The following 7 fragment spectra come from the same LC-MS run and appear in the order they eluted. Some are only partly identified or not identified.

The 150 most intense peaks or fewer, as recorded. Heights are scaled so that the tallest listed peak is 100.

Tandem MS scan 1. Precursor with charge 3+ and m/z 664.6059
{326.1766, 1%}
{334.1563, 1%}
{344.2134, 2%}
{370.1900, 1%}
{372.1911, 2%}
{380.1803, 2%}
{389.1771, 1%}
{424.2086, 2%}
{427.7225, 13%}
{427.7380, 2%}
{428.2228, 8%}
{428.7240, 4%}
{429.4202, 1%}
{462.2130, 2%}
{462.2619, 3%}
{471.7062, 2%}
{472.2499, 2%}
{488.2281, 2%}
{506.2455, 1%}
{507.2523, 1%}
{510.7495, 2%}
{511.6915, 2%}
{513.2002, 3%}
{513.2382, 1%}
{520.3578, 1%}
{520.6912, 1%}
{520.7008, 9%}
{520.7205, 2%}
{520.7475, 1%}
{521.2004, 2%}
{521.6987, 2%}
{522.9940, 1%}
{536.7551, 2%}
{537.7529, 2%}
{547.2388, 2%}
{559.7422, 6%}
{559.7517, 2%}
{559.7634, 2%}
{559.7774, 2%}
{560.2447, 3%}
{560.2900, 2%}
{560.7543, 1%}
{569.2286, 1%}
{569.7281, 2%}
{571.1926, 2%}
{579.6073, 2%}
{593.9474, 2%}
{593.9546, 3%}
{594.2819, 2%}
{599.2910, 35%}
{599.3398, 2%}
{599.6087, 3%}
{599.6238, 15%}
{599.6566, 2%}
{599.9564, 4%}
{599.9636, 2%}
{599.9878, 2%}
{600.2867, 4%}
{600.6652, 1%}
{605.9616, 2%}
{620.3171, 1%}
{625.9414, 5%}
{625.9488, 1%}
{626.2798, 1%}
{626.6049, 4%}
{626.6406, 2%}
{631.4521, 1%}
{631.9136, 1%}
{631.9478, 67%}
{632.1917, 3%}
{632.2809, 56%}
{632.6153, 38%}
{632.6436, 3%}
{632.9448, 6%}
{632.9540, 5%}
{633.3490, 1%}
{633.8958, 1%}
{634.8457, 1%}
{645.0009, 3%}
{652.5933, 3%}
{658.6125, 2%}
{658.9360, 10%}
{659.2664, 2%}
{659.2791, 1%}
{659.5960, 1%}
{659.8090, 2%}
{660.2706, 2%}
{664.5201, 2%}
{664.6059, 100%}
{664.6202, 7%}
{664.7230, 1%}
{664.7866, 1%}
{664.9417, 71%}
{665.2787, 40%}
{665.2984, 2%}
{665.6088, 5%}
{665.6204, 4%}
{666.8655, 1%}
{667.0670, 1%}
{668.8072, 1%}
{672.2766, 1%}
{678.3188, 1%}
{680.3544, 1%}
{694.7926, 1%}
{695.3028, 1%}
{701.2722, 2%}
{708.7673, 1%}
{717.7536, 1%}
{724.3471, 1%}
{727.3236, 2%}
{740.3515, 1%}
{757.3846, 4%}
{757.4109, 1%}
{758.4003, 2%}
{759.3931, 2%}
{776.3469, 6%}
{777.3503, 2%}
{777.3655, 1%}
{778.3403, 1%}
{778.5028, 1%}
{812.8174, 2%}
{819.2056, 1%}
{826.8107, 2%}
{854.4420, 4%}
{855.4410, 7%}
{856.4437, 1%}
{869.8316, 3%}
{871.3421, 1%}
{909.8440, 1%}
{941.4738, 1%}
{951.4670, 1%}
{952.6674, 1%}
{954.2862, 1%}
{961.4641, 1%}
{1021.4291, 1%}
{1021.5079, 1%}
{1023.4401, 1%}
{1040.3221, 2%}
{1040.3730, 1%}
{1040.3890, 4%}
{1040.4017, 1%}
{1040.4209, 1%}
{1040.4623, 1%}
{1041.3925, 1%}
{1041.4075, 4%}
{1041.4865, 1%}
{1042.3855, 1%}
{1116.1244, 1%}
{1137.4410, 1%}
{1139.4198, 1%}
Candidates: {"RPDHSGGS[Phospho]PS[Phospho]PPTSEPAR": "65%", "RPDHS[Phospho]GGSPS[Phospho]PPTSEPAR": "15%"}
Protein: Smad nuclear-interacting protein 1 (SNIP1, Q8TAD8)
Peak labels for the leading candidate: 326.1766 = y3-NH3 | 370.1900 = y7-H2O^2 | 427.7225 = y8^2 | 428.2228 = y8^2+i | 428.7240 = y8^2+2i | 472.2499 = y4 | 488.2281 = b4-H2O | 506.2455 = b4 | 507.2523 = b4+i | 510.7495 = y10-H3PO4^2 | 520.7008 = b10-H3PO4^2 | 521.2004 = b10-H3PO4^2+i | 521.6987 = b10-H3PO4^2+2i | 559.7517 = y10^2 | 569.2286 = b11-H3PO4^2 | 569.7281 = b11-H3PO4^2+i | 631.9478 = prec-H3PO4^3 | 632.2809 = prec-H3PO4^3+i | 632.6153 = prec-H3PO4^3+2i | 632.9448 = prec-H3PO4^3+3i | 632.9540 = prec-H3PO4^3+3i | 658.6125 = prec-H2O^3 | 658.9360 = prec-NH3^3 | 659.2664 = prec-NH3^3+i | 659.5960 = prec-NH3^3+2i | 664.6059 = prec^3 | 694.7926 = y14-H3PO4^2 | 708.7673 = b13-NH3^2 | 740.3515 = y7-NH3 | 757.3846 = y7 | 776.3469 = b8-H3PO4 | 777.3503 = b8-H3PO4+i | 854.4420 = y8 | 869.8316 = y16^2 | 909.8440 = y17-NH3^2 | 1021.4291 = y9 | 1040.3890 = b10-H3PO4 | 1137.4410 = b11-H3PO4

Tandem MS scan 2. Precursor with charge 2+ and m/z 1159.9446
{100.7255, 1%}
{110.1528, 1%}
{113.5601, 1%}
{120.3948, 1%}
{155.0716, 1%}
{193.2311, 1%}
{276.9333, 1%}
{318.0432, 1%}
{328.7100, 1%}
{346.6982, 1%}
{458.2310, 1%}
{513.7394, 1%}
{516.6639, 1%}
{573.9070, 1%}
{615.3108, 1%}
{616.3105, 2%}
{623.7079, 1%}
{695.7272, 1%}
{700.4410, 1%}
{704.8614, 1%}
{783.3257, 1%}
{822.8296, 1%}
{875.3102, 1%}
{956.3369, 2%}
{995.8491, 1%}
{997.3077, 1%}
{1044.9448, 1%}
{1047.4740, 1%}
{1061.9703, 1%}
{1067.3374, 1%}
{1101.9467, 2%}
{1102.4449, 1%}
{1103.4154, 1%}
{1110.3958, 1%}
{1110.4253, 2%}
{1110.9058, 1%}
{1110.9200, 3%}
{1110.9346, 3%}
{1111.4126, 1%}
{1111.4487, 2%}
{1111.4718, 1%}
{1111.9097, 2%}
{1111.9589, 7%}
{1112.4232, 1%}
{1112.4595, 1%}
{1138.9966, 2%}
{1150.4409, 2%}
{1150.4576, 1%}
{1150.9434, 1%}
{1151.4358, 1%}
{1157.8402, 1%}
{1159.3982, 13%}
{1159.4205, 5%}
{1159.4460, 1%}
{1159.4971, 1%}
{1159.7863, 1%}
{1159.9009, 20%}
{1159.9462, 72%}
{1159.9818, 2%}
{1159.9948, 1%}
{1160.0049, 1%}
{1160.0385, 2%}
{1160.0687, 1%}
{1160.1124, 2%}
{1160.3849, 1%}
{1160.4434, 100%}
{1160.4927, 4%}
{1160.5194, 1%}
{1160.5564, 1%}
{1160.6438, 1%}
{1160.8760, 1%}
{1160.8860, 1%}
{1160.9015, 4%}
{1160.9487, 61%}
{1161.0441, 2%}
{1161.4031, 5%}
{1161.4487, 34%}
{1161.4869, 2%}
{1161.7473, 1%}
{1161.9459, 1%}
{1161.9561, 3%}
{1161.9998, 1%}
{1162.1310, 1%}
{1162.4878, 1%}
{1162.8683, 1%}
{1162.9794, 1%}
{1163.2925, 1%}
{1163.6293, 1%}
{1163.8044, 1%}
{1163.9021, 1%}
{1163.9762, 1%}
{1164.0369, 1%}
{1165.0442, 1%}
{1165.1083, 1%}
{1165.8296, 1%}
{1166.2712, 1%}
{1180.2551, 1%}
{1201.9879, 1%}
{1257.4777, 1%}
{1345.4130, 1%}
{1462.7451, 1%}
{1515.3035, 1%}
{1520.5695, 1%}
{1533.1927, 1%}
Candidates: {"TEARS[Phospho]SDEENGPPSS[Phospho]PDLDR": "20%", "TEARSS[Phospho]DEENGPPSS[Phospho]PDLDR": "20%", "T[Phospho]EARSSDEENGPPSS[Phospho]PDLDR": "5%"}
Peak labels for the leading candidate: 458.2310 = b4 | 615.3108 = y5 | 956.3369 = b8 | 1110.9346 = prec-H3PO4^2 | 1159.9462 = prec^2 | 1520.5695 = b14-NH3

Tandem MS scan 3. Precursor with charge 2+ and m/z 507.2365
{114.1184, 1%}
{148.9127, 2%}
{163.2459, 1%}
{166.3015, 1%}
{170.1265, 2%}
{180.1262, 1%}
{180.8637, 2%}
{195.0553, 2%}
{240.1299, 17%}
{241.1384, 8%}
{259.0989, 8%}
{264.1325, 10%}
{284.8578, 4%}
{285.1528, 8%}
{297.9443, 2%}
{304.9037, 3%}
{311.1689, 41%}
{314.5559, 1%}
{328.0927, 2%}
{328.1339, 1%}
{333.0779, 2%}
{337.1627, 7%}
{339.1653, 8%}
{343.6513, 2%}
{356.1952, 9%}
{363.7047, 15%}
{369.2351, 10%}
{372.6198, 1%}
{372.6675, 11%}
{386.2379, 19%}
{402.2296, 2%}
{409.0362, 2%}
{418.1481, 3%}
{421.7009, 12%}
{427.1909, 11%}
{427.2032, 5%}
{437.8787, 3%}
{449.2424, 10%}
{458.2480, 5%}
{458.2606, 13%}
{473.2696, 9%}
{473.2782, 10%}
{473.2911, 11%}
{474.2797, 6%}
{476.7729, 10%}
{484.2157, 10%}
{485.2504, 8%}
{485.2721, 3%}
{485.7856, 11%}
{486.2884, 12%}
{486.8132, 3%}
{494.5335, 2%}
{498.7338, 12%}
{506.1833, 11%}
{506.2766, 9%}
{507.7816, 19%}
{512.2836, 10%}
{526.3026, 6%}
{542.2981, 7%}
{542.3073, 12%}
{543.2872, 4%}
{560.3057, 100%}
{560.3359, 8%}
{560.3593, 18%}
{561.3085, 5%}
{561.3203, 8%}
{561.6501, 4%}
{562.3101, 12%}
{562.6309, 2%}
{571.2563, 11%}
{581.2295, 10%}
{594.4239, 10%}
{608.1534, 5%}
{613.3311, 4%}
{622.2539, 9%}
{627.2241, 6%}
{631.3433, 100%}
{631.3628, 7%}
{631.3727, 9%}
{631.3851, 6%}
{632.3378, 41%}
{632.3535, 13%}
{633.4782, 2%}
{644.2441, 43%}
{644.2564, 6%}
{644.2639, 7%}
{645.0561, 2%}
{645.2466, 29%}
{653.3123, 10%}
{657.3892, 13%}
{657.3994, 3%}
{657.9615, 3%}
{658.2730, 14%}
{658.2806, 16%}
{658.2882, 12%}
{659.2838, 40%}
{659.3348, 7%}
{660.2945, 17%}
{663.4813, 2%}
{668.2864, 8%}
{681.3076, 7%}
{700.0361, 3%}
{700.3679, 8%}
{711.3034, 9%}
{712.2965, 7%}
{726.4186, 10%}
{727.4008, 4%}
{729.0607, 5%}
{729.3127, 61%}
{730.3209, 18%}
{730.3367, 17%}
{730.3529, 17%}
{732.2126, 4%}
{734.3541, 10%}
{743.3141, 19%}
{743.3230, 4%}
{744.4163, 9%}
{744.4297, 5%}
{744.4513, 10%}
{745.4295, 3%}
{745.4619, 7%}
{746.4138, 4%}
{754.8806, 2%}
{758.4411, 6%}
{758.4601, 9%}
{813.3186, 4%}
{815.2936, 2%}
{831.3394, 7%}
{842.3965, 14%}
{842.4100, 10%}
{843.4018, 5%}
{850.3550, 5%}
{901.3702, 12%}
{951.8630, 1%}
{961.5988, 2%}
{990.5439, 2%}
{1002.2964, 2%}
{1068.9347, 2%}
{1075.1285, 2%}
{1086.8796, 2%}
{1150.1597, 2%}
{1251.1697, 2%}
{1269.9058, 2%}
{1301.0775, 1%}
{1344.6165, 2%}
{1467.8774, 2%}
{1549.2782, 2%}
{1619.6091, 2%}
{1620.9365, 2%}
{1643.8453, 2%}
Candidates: {"GNLASSLS[Phospho]GK": "98%"}
Precursor mass error: -0.6 ppm
Bonds covered: 5 of 9
Protein: Microtubule-associated serine/threonine-protein kinase 2 (MAST2, Q6P0Q8)
Peak labels: 285.1528 = b3 | 339.1653 = b4-NH3 | 356.1952 = b4 | 386.2379 = y4-H3PO4 | 421.7009 = y8^2 | 458.2480 = prec-H3PO4^2 | 473.2696 = y5-H3PO4 | 484.2157 = y4 | 560.3057 = y6-H3PO4 | 561.3085 = y6-H3PO4+i | 571.2563 = y5 | 631.3433 = y7-H3PO4 | 658.2806 = y6 | 711.3034 = y7-H2O | 712.2965 = y7-NH3 | 729.3127 = y7 | 730.3209 = y7+i | 744.4297 = y8-H3PO4 | 745.4295 = y8-H3PO4+i | 842.3965 = y8 | 843.4018 = y8+i

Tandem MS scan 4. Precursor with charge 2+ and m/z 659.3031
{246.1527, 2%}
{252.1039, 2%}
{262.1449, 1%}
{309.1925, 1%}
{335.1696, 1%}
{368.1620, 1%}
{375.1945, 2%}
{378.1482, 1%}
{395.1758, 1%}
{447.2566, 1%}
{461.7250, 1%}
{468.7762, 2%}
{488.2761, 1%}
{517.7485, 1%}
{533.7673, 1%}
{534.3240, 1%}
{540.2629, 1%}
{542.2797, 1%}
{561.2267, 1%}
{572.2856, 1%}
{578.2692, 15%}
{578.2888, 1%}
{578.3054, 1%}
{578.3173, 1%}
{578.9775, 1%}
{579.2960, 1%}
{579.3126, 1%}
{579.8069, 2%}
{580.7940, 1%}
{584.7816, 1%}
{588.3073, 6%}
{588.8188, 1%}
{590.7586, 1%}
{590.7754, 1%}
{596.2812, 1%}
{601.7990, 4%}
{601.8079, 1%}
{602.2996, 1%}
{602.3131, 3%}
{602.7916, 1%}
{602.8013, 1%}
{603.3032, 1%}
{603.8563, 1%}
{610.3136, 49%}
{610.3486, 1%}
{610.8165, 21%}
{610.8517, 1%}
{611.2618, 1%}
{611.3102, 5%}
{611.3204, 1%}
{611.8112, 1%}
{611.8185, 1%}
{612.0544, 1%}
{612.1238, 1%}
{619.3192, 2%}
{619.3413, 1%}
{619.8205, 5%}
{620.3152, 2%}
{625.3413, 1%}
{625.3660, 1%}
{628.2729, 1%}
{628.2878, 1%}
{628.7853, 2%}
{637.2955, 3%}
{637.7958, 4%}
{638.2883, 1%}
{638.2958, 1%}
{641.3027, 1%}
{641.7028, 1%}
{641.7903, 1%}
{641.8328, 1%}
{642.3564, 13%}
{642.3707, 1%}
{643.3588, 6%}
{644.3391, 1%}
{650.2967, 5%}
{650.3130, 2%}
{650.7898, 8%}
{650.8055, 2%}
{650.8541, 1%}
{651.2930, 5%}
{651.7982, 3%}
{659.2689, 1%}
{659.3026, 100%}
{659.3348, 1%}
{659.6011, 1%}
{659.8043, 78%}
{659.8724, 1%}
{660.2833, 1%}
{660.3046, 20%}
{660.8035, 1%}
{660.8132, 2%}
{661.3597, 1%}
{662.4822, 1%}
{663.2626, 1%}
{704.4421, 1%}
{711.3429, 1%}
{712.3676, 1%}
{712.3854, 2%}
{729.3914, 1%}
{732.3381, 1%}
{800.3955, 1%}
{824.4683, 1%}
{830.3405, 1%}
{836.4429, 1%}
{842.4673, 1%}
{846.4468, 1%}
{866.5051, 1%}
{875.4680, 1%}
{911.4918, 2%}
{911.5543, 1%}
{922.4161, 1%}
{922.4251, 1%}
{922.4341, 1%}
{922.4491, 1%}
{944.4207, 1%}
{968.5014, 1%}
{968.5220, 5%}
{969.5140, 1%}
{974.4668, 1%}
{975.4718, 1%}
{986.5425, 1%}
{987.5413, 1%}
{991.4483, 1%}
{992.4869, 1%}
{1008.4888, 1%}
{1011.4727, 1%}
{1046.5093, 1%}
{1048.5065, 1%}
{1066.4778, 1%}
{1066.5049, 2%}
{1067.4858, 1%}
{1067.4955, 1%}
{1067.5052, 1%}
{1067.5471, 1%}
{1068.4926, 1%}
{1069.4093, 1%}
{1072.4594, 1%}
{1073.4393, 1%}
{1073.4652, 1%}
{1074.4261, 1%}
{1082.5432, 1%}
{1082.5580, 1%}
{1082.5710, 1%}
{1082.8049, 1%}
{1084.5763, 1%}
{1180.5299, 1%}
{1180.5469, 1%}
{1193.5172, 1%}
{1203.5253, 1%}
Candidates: {"HNGS[Phospho]LSPGLEAR": "80%", "HNGSLS[Phospho]PGLEAR": "20%"}
Protein: 182 kDa tankyrase-1-binding protein (TNKS1BP1, Q9C0C2)
Peak labels for the leading candidate: 246.1527 = y2 | 375.1945 = y3 | 378.1482 = b4-H3PO4 | 488.2761 = y4 | 578.2692 = b6-H3PO4 | 590.7754 = y11^2 | 610.3136 = prec-H3PO4^2 | 610.8165 = prec-H3PO4^2+i | 625.3413 = y6-NH3 | 642.3564 = y6 | 643.3588 = y6+i | 650.2967 = prec-H2O^2 | 650.7898 = prec-NH3^2 | 651.2930 = prec-NH3^2+i | 651.7982 = prec-NH3^2+2i | 659.3026 = prec^2 | 659.8043 = prec^2+i | 660.3046 = prec^2+2i | 660.8035 = prec^2+3i | 712.3676 = y7-NH3 | 729.3914 = y7 | 732.3381 = b8-H3PO4 | 824.4683 = y8-H2O | 842.4673 = y8 | 911.4918 = y9-H3PO4 | 968.5220 = y10-H3PO4 | 974.4668 = b10-H3PO4 | 975.4718 = b10-H3PO4+i | 991.4483 = y9-H2O | 1066.5049 = y10 | 1067.5052 = y10+i | 1072.4594 = b10 | 1073.4652 = b10+i | 1082.5580 = y11-H3PO4 | 1180.5299 = y11

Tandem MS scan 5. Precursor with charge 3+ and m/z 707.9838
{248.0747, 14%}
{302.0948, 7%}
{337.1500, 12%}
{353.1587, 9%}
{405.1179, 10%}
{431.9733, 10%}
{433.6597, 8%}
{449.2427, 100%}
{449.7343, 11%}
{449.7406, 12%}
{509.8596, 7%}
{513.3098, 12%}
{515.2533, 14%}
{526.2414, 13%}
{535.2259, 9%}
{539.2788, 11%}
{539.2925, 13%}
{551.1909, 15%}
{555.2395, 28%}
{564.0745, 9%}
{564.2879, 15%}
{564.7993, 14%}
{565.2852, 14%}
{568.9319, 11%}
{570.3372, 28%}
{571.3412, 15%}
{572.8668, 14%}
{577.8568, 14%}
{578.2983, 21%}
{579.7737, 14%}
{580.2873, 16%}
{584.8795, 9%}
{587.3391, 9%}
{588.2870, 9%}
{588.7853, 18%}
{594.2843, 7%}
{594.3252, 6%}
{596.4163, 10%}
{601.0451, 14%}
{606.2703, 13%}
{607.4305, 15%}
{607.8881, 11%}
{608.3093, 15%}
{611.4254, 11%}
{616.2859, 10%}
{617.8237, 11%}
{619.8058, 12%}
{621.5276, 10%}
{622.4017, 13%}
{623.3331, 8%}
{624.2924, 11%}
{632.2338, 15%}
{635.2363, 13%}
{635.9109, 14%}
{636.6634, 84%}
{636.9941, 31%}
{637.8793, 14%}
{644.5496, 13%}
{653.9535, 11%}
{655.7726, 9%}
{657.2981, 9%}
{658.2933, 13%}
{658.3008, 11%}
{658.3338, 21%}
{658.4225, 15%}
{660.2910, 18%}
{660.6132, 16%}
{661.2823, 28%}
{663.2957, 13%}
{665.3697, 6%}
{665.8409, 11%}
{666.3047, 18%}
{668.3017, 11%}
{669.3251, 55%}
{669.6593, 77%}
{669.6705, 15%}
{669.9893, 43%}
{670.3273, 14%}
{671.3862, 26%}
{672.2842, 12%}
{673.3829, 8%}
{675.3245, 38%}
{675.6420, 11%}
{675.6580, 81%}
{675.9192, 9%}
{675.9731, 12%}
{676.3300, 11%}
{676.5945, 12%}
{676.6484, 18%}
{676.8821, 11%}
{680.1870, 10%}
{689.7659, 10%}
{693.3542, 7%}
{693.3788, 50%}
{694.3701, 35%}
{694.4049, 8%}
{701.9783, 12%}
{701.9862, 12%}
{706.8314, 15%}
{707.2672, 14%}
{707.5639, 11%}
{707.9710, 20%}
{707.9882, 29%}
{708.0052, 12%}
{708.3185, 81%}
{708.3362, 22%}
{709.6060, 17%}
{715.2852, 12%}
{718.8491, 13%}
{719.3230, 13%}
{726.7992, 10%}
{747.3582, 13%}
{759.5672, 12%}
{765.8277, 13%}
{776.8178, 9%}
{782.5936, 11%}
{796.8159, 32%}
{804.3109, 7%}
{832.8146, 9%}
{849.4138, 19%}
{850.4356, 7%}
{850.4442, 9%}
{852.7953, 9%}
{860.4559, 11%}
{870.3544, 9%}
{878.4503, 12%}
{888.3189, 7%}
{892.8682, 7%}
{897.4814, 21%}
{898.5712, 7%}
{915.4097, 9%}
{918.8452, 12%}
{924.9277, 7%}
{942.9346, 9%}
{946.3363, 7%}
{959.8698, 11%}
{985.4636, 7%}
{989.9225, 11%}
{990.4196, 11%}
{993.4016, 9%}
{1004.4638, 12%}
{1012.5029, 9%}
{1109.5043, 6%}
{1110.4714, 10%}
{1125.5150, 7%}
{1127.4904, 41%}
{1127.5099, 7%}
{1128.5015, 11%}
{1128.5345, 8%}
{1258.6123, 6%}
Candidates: {"ASAGHVAVSS[Phospho]PT[Phospho]PETGPLQR": "65%", "ASAGHVAVS[Phospho]SPT[Phospho]PETGPLQR": "15%", "ASAGHVAVS[Phospho]S[Phospho]PTPETGPLQR": "10%"}
Protein: Condensin-2 complex subunit D3 (NCAPD3, P42695)
Peak labels for the leading candidate: 353.1587 = int. SAGH | 449.2427 = y8^2 | 449.7406 = y8^2+i | 513.3098 = y4 | 539.2925 = y10-H3PO4^2 | 570.3372 = y5 | 571.3412 = y5+i | 579.7737 = y10-NH3^2 | 588.2870 = y10^2 | 665.3697 = a8 | 666.3047 = y12-H3PO4^2 | 671.3862 = y6 | 675.3245 = prec-H3PO4^3 | 675.6580 = prec-H3PO4^3+i | 693.3788 = b8 | 701.9783 = prec-H2O^3 | 707.9882 = prec^3 | 715.2852 = y12^2 | 776.8178 = b15^2 | 849.4138 = b10-H3PO4 | 897.4814 = y8 | 1127.4904 = b12-H3PO4 | 1128.5015 = b12-H3PO4+i

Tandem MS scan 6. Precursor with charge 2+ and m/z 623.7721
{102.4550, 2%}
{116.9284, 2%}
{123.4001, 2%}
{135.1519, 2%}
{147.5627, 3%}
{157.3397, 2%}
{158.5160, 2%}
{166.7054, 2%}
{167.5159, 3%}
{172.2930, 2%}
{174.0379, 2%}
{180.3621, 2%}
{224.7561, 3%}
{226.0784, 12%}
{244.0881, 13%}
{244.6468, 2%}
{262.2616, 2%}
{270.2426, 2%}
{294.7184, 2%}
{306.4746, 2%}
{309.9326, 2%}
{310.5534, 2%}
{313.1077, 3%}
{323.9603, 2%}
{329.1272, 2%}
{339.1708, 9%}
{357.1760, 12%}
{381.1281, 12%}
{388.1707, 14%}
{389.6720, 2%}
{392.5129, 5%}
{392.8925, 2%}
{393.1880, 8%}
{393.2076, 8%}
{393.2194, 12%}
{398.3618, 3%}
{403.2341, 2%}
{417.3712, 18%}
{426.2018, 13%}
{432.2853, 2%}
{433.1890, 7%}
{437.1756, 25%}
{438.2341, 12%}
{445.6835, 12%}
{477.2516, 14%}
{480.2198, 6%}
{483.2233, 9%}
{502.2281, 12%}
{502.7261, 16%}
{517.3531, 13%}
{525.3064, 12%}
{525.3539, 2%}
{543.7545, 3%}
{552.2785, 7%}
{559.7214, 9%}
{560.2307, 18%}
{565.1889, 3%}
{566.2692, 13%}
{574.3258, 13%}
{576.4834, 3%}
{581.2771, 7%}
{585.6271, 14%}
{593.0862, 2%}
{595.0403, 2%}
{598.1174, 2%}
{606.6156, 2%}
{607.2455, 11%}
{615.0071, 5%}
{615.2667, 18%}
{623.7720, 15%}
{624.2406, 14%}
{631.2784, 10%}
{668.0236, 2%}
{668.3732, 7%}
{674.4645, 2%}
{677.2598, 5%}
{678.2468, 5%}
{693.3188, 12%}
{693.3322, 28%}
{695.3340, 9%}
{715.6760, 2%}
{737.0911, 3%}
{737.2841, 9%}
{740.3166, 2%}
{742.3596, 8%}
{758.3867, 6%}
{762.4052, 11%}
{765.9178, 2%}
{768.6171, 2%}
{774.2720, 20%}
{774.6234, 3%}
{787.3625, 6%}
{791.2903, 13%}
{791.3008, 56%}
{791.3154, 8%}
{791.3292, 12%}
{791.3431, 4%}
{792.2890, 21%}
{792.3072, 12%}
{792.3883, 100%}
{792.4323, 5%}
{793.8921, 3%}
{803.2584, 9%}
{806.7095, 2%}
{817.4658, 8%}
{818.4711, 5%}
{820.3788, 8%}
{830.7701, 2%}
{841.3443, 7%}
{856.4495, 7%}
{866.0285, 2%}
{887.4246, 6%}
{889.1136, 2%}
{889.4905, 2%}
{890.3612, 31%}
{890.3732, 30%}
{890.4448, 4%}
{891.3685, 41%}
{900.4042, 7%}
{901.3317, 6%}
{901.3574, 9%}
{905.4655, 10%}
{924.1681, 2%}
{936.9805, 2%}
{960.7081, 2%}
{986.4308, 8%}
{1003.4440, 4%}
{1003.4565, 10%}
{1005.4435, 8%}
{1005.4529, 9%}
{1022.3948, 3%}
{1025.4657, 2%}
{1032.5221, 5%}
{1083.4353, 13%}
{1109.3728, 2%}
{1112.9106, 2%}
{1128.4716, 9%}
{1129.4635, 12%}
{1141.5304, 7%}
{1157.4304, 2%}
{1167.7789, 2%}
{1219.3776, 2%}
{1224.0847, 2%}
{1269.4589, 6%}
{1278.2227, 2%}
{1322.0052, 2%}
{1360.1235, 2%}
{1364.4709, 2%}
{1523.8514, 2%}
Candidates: {"ENIVNS[Phospho]FTDK": "60%", "ENIVNSFT[Phospho]DK": "35%"}
Protein: Serine/threonine-protein kinase greatwall (MASTL, Q96GX5)
Peak labels for the leading candidate: 226.0784 = b2-H2O | 244.0881 = b2 | 339.1708 = b3-H2O | 357.1760 = b3 | 437.1756 = y7-NH3^2 | 438.2341 = b4-H2O | 445.6835 = y7^2 | 502.2281 = y8^2 | 552.2785 = b5-H2O | 615.2667 = prec-NH3^2 | 623.7720 = prec^2 | 677.2598 = y5 | 693.3188 = y6-H3PO4 | 737.2841 = b6 | 774.2720 = y6-NH3 | 791.3008 = y6 | 792.3883 = y7-H3PO4 | 887.4246 = b8-H3PO4 | 890.3612 = y7 | 905.4655 = y8-H3PO4 | 986.4308 = y8-NH3 | 1003.4440 = y8

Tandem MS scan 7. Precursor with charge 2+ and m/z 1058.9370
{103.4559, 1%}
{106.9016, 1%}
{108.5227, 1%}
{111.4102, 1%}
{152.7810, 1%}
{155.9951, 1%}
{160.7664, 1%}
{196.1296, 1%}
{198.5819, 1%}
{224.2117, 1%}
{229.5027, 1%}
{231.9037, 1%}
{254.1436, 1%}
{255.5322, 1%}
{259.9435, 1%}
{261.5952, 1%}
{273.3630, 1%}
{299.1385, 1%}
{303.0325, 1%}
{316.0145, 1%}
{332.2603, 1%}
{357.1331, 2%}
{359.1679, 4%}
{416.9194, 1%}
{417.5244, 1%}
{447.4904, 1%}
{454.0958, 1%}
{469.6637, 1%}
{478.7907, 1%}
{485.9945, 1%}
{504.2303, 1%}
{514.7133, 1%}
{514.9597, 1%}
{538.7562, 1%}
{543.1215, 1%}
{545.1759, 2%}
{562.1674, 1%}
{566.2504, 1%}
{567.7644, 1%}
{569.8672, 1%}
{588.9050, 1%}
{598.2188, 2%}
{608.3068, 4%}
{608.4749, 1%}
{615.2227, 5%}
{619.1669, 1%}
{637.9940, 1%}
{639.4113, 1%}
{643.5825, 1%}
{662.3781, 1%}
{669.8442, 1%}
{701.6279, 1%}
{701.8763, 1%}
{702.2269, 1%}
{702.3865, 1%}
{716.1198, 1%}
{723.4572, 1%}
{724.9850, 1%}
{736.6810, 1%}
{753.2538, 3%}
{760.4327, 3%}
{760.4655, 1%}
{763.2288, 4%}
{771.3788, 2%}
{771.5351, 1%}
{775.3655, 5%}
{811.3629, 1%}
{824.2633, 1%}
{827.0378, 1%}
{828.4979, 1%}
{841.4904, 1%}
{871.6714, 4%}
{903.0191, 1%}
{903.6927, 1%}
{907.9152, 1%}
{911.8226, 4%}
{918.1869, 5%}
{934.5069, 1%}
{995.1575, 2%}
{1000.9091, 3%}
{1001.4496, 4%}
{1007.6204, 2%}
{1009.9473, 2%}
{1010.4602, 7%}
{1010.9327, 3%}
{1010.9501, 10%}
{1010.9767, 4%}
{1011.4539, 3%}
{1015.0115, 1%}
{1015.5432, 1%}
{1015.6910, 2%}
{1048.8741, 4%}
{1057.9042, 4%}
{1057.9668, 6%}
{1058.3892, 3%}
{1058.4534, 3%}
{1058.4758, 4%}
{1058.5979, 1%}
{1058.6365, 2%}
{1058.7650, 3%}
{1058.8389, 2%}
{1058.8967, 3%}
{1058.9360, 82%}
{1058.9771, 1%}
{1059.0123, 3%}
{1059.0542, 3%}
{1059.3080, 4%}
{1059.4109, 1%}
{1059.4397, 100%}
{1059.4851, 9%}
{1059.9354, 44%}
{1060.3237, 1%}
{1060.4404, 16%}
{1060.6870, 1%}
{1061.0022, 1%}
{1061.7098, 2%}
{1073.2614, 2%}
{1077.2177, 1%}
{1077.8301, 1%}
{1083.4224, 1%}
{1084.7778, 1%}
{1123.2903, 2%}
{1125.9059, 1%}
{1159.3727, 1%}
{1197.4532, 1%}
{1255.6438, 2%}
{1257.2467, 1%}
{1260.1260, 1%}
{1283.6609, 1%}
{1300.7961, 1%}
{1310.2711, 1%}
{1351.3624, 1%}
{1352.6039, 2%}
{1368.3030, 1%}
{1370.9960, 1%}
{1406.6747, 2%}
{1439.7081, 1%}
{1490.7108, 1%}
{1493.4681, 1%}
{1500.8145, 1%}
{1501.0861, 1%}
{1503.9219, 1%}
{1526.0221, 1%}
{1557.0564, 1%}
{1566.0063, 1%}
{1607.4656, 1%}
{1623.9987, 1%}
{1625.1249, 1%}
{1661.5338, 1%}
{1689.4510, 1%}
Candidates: {"RSDSAS[Phospho]S[Phospho]EPVGIYQGFEK": "30%", "RSDS[Phospho]ASS[Phospho]EPVGIYQGFEK": "15%", "RSDS[Phospho]AS[Phospho]SEPVGIYQGFEK": "10%"}
Peak labels for the leading candidate: 359.1679 = b3 | 608.3068 = y5 | 753.2538 = b7-H3PO4 | 771.3788 = y6 | 1009.9473 = prec-H3PO4^2 | 1058.9360 = prec^2 | 1159.3727 = b10-NH3

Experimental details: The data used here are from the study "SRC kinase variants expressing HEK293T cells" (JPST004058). Origin (species): Homo sapiens. Conditions of this sample: strain: HEK293T; material: cell lysate; extract: TiO2 phosphopeptide enrichment. Digested with trypsin.